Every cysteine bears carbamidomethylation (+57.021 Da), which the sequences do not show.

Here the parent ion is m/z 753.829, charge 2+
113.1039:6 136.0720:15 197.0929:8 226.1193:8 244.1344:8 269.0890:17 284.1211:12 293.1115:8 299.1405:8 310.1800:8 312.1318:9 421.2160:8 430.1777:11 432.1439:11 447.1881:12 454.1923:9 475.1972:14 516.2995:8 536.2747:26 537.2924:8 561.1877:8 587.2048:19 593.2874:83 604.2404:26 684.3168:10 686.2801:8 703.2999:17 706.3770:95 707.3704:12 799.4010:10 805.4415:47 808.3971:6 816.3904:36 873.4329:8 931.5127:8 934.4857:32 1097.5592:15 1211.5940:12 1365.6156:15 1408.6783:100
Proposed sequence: AS[Phospho]GNYEVLGPEYK, 0.99
Chemical formula: C64H96N15O25P; Theoretical neutral mass: 1505.6439 Da; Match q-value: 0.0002; Order not fixed by the main ion series: A1-G3, P10-E11, Y12-K13
Annotation: 293.1115 -> internal YE | 310.1800 -> y2 | 312.1318 -> b4-H3PO4 | 421.2160 -> y3-H2O | 447.1881 -> internal GPEY | 475.1972 -> b5-H3PO4 | 536.2747 -> y4 | 593.2874 -> y5 | 604.2404 -> b6-H3PO4 | 703.2999 -> b7-H3PO4 | 706.3770 -> y6 | 805.4415 -> y7 | 816.3904 -> b8-H3PO4 | 934.4857 -> y8 | 1097.5592 -> y9 | 1211.5940 -> y10

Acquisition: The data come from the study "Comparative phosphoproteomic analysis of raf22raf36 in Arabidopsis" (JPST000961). The sample was taken from Arabidopsis thaliana. Proteins were cut into peptides with trypsin. Mass spectrometer used: TripleTOF 5600.